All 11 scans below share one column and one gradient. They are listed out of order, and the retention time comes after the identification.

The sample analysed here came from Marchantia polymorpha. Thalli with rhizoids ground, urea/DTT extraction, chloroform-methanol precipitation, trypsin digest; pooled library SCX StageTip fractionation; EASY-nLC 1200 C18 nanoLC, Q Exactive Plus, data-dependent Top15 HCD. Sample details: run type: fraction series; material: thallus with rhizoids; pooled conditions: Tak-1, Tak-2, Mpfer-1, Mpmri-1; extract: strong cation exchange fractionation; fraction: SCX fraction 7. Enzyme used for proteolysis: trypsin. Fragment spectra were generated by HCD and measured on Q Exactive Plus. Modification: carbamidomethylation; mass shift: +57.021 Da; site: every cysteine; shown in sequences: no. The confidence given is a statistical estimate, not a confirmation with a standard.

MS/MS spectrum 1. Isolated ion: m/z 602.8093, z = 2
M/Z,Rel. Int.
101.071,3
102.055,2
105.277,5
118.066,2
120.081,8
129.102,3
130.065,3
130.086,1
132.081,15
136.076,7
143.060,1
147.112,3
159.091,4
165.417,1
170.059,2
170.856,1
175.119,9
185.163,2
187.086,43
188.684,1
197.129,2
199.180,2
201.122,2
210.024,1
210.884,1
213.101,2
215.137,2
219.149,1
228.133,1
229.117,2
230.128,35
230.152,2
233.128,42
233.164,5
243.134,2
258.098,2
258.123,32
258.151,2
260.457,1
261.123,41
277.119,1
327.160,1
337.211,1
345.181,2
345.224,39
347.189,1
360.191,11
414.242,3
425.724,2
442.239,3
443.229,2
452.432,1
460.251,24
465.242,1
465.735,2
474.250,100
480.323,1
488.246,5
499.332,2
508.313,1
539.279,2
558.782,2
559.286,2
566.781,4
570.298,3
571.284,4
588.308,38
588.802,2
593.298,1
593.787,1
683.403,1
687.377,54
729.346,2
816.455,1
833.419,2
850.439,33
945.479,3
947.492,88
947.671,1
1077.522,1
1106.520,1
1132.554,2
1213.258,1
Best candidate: AWPYVQN(deam)GLR (confidence 99%)
What each peak is:
101.071	Imm-Q
136.076	Imm-Y
159.091	Imm-W
175.119	y1
228.133	internal-VQ
230.128	a2
233.128	internal-PY-CO
258.123	b2
261.123	internal-PY
345.224	y3
360.191	internal-PYV
425.724	y7++
442.239	y4-H2O
460.251	y4
465.735	y8-NH3++
474.250	y8++
488.246	internal-PYVQ
558.782	y9-NH3++
559.286	y9-NH3++ isotope
571.284	y5-NH3
588.308	y5
687.377	y6
833.419	y7-NH3
850.439	y7
947.492	y8
Retention time: 73.5 min

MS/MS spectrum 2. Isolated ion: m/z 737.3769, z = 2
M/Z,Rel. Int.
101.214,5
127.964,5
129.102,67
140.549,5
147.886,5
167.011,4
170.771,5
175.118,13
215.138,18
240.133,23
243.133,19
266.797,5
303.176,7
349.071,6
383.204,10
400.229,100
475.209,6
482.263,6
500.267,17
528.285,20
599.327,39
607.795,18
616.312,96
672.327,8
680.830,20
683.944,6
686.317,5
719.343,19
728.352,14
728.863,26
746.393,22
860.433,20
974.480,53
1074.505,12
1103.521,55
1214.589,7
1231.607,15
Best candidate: IEKENNFAQPGAR (confidence 99%)
What each peak is:
175.118	y1
215.138	a2
243.133	b2
303.176	y3
383.204	y4-NH3
400.229	y4
482.263	b4-H2O
500.267	b4
528.285	y5
599.327	y6
607.795	y11-NH3++
616.312	y11++
672.327	y12-NH3++
680.830	y12++
728.352	b6
728.863	prec-NH3++
746.393	y7
860.433	y8
974.480	y9
1074.505	b9
1103.521	y10
1214.589	y11-NH3
1231.607	y11
Retention time: 27.2 min

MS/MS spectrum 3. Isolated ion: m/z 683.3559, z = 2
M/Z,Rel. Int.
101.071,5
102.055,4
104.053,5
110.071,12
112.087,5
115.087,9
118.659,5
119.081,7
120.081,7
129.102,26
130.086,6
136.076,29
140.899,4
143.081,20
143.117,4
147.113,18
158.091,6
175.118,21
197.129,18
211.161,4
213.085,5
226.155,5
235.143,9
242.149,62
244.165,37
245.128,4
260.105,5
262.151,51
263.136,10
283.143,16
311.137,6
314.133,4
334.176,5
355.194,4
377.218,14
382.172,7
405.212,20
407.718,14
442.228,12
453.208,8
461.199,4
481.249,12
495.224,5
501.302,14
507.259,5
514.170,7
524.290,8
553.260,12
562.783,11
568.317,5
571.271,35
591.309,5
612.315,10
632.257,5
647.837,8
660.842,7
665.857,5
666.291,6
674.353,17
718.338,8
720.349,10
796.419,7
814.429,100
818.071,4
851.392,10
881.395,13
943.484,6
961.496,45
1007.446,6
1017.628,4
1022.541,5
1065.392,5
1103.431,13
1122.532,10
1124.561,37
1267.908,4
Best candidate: AAVYFPTDKEPK (confidence 99%)
What each peak is:
102.055	Imm-E
115.087	a2
120.081	Imm-F
129.102	y1-H2O
130.086	y1-NH3
136.076	Imm-Y
143.081	b2
147.113	y1
226.155	y2-H2O
235.143	internal-VY-CO
242.149	b3
244.165	y2
245.128	internal-FP
263.136	internal-VY
283.143	internal-YF-CO
311.137	internal-YF
314.133	internal-PTD
334.176	internal-AVY
355.194	y3-H2O
377.218	a4
405.212	b4
407.718	y7++
442.228	internal-PTDK
461.199	internal-FPTD
481.249	y8++
501.302	y4
507.259	internal-VYFP
553.260	b10-NH3++
562.783	y9++
571.271	internal-PTDKE
612.315	y10++
647.837	y11++
674.353	prec-H2O++
796.419	y7-H2O
814.429	y7
943.484	y8-H2O
961.496	y8
1124.561	y9
Retention time: 47.8 min

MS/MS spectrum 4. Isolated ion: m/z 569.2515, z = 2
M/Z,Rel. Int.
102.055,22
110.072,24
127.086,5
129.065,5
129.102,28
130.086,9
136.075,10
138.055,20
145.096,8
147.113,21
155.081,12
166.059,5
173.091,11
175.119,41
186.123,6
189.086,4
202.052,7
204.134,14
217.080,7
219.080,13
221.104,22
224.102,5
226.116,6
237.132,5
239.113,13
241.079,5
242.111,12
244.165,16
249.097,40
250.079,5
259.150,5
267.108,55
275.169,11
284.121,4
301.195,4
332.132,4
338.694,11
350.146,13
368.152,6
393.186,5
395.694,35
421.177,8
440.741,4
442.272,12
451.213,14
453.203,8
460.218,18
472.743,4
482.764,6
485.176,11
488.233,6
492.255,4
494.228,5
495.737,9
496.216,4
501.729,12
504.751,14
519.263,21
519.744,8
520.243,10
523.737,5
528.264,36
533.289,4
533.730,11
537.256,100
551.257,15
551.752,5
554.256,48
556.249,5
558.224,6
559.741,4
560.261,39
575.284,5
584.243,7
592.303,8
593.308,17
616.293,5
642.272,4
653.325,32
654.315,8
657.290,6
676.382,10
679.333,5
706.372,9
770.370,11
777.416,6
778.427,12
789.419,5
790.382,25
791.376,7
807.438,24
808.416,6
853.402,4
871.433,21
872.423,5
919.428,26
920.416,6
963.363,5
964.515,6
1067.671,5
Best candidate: AM(ox)EHVTYDR (confidence 99%)
What each peak is:
102.055	Imm-E
110.072	Imm-H
136.075	Imm-Y
155.081	b2-CH4SO
175.119	y1
219.080	b2
284.121	b3-CH4SO
395.694	y6++
451.213	y7-H2O++
453.203	y3
460.218	y7++
485.176	b4
533.730	y8++
537.256	prec-CH4SO++
554.256	y4
556.249	a5
584.243	b5
653.325	y5
790.382	y6
919.428	y7
Retention time: 14.7 min

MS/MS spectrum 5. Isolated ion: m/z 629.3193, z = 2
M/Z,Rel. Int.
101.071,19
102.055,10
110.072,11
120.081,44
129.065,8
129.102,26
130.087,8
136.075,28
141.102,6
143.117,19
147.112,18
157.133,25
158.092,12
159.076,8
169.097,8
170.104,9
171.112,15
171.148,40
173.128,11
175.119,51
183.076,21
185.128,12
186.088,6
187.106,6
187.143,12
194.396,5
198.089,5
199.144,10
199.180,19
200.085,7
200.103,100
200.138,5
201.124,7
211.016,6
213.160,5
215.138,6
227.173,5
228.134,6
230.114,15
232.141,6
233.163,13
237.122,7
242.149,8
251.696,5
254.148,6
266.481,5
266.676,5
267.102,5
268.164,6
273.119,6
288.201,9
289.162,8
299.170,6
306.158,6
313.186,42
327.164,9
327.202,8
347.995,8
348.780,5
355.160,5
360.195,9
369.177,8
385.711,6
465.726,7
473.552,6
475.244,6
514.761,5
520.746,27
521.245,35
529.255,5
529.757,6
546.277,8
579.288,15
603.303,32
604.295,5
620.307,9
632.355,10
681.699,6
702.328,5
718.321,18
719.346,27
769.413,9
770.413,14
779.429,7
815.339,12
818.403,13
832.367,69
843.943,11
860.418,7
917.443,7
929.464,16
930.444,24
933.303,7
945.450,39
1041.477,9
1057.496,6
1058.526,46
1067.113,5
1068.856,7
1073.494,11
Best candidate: AQLLNN(deam)GWAGGR (confidence 99%)
What each peak is:
101.071	Imm-Q
158.092	y1-NH3
175.119	y1
183.076	b2-NH3
186.088	internal-AGG
200.103	b2
232.141	y2
289.162	y3
313.186	b3
360.195	y4
529.255	y5-NH3
546.277	y5
603.303	y6
620.307	prec-H2O++
718.321	y7
815.339	y8-NH3
832.367	y8
945.450	y9
1058.526	y10
Retention time: 63.9 min

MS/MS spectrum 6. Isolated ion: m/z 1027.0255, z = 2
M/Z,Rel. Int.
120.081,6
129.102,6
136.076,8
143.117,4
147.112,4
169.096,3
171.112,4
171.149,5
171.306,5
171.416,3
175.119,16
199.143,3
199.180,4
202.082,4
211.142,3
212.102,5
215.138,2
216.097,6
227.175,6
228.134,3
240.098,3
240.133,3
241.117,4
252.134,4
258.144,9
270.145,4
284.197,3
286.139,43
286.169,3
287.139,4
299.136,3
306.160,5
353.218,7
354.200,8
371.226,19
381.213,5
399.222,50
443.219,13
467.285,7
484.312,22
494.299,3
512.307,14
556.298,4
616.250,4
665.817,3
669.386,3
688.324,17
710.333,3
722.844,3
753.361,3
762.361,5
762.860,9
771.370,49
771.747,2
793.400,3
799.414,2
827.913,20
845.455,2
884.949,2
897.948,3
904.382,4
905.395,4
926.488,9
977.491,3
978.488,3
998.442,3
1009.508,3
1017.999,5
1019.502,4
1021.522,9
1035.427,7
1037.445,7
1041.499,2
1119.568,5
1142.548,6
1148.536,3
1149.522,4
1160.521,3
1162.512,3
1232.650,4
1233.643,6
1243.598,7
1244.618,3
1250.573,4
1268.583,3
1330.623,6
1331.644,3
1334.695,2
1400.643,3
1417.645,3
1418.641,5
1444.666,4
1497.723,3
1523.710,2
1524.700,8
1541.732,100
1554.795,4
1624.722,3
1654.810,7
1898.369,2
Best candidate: N(deam)GLLLPNSTTDQELLHMR (confidence 95%)
What each peak is:
143.117	internal-GL-CO
171.112	internal-GL
175.119	y1
199.180	internal-LL-CO
202.082	internal-NS
211.142	internal-LP
212.102	internal-PN
227.175	internal-LL
258.144	a3
284.197	internal-GLL
286.139	b3
299.136	internal-PNS
306.160	y2
371.226	a4
381.213	b4-H2O
399.222	b4
443.219	y3
484.312	a5
494.299	b5-H2O
512.307	b5
556.298	y4
665.817	y11++
669.386	y5
722.844	y12++
762.361	y13-H2O++
762.860	y13-NH3++
771.370	y13++
793.400	b8-NH3
827.913	y14++
926.488	y7
1017.999	prec-H2O++
1041.499	y8
1142.548	y9
1243.598	y10
1330.623	y11
1444.666	y12
1497.723	b14
1523.710	y13-H2O
1524.700	y13-NH3
1541.732	y13
1654.810	y14
Retention time: 86.3 min

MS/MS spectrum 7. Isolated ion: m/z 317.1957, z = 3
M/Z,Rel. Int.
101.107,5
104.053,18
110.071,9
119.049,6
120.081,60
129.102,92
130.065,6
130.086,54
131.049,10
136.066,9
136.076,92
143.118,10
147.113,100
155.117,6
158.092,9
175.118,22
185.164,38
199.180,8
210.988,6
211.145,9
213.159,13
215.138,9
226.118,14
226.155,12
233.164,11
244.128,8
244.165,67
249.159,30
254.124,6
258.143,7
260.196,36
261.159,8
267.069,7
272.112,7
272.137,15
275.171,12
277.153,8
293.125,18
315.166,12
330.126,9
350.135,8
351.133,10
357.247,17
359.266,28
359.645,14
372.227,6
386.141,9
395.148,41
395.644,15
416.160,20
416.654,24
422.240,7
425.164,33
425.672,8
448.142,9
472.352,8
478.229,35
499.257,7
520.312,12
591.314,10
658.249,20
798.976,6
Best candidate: KN(deam)AYIVIK (confidence 98%)
What each peak is:
101.107	a1
129.102	y1-H2O
130.086	y1-NH3
136.076	Imm-Y
147.113	y1
226.118	b2-H2O
244.128	b2
260.196	y2
315.166	b3
350.135	internal-N(deam)AY
359.266	y3
472.352	y4
478.229	b4
591.314	b5
Retention time: 41.3 min

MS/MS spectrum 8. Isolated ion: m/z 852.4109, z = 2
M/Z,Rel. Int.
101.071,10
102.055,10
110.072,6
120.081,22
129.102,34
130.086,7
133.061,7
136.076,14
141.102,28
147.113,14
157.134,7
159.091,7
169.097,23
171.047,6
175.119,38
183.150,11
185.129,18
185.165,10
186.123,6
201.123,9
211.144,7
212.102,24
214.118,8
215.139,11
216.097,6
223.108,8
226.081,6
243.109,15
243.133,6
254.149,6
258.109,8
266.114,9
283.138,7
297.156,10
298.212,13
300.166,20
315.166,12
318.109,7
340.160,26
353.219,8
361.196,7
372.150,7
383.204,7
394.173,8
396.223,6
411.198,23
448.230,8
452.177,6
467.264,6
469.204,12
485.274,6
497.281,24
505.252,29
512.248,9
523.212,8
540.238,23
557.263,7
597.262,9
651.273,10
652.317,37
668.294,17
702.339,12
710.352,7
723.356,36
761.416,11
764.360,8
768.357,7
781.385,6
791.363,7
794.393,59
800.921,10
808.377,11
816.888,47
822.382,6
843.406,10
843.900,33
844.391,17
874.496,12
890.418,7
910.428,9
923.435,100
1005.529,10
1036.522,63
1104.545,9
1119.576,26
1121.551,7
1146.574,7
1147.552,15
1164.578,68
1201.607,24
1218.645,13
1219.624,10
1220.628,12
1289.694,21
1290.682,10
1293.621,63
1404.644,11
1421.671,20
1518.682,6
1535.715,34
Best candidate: APNQEQIEAAFGSWR (confidence 99%)
What each peak is:
101.071	Imm-Q
102.055	Imm-E
120.081	Imm-F
141.102	a2
159.091	Imm-W
169.097	b2
175.119	y1
212.102	internal-PN
215.139	internal-IE-CO
243.109	internal-NQ
243.133	internal-IE
258.109	internal-QE
266.114	b3-NH3
283.138	b3
340.160	internal-PNQ
361.196	y2
372.150	internal-NQE
383.204	a4
394.173	b4-NH3
411.198	b4
448.230	y3
469.204	internal-PNQE
505.252	y4
512.248	a5
523.212	b5-NH3
540.238	b5
597.262	internal-PNQEQ
651.273	b6-NH3
652.317	y5
668.294	b6
702.339	y12-H2O++
723.356	y6
764.360	b7-NH3
768.357	y13++
781.385	b7
794.393	y7
808.377	y14-NH3++
816.888	y14++
843.406	prec-H2O++
843.900	prec-NH3++
910.428	b8
923.435	y8
1036.522	y9
1146.574	y10-H2O
1147.552	y10-NH3
1164.578	y10
1293.621	y11
1404.644	y12-NH3
1421.671	y12
1518.682	y13-NH3
1535.715	y13
Retention time: 82.6 min

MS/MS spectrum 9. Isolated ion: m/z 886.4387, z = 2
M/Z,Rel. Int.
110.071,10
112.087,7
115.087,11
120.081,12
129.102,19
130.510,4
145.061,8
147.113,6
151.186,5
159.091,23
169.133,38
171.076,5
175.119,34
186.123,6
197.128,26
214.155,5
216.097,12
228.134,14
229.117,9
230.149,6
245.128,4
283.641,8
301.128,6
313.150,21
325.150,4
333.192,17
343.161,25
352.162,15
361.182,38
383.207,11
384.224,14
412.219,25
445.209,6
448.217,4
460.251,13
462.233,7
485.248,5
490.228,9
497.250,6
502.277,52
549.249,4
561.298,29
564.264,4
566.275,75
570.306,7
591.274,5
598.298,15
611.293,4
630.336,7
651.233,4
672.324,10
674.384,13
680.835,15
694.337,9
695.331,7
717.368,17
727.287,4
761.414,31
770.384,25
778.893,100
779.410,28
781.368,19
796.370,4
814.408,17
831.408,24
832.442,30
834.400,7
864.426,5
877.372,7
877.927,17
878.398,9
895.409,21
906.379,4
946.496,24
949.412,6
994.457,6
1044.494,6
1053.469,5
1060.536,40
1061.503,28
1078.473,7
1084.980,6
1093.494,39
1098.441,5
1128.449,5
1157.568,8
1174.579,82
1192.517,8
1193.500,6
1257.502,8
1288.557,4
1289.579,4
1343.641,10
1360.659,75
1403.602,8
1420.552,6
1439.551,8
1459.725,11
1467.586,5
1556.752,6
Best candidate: SGAPVWNNNASLTVGER (confidence 99%)
What each peak is:
112.087	Imm-R-NH3
145.061	b2
159.091	Imm-W
169.133	internal-PV-CO
175.119	y1
197.128	internal-PV
216.097	b3
301.128	internal-WN
313.150	b4
361.182	y3
383.207	internal-PVW
384.224	a5
412.219	b5
460.251	y4
497.250	internal-PVWN
561.298	y5
570.306	a6
598.298	b6
611.293	internal-PVWNN
672.324	y12-NH3++
674.384	y6
680.835	y12++
694.337	b7-H2O
761.414	y7
770.384	y14-NH3++
778.893	y14++
814.408	y15++
877.927	prec-NH3++
946.496	y9
1060.536	y10
1174.579	y11
1343.641	y12-NH3
1360.659	y12
1459.725	y13
Retention time: 68.5 min

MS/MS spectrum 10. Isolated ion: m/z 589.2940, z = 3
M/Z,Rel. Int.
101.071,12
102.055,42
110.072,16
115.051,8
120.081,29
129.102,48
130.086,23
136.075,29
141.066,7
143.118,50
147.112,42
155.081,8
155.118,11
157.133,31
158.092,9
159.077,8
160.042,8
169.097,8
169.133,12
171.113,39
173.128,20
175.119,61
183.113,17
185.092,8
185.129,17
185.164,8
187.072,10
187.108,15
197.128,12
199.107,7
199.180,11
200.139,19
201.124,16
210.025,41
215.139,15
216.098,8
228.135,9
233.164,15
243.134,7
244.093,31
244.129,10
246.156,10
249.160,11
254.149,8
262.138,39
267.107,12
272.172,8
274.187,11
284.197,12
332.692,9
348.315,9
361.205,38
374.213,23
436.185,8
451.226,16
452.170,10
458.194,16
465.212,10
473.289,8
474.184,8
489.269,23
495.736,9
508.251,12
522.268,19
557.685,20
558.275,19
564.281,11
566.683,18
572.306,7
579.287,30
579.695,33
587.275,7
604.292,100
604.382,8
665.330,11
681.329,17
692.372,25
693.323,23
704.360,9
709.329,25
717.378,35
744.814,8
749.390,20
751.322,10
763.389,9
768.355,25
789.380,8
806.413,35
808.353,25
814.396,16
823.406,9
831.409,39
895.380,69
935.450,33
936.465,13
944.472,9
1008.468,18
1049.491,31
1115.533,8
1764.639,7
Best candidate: ALEHAGLGGENLN(deam)QVDK (confidence 90%); alternatively ALEHAGLGGENLNQ(deam)VDK (confidence 5%)
What each peak is (first sequence):
101.071	Imm-Q
102.055	Imm-E
110.072	Imm-H
129.102	y1-H2O
130.086	y1-NH3
147.112	y1
157.133	a2
185.129	b2
228.135	internal-GLG
244.093	internal-GGE
244.129	y2-H2O
262.138	y2
361.205	y3
451.226	b4
489.269	y4
522.268	b5
579.287	b6
587.275	y5-NH3
604.292	y5
692.372	b7
717.378	y6
749.390	b8
806.413	b9
814.396	y7-NH3
831.409	y7
935.450	b10
1049.491	b11
Retention time: 48.8 min

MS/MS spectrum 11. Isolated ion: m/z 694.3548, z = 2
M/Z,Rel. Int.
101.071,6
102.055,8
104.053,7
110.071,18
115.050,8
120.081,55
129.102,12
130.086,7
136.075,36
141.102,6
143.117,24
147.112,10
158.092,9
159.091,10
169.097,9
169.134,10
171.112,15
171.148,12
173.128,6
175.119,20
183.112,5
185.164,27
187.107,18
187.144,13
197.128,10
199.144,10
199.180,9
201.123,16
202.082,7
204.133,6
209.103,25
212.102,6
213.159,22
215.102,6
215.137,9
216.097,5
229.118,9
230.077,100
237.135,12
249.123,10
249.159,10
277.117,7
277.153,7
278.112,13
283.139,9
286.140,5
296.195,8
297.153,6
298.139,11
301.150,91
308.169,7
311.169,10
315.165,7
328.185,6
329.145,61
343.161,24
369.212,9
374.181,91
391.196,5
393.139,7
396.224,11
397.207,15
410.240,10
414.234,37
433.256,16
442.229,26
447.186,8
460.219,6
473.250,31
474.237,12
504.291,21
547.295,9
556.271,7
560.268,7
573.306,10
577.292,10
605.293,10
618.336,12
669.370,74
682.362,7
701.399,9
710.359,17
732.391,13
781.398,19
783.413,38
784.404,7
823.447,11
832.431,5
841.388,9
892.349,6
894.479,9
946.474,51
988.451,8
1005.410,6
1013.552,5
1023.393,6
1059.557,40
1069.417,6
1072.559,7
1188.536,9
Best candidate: GGDVLYNPVVHAF (confidence 99%)
What each peak is:
110.071	Imm-H
115.050	b2
120.081	Imm-F
136.075	Imm-Y
202.082	a3
230.077	b3
296.195	internal-PVV
301.150	a4
308.169	internal-VHA
311.169	internal-NPV
328.185	internal-DVL
329.145	b4
374.181	y3
391.196	internal-LYN
410.240	internal-NPVV
414.234	a5
433.256	internal-PVVH
442.229	b5
473.250	y4
474.237	internal-YNPV
504.291	internal-PVVHA
605.293	b6
669.370	y6
783.413	y7
946.474	y8
1059.557	y9
Retention time: 83.3 min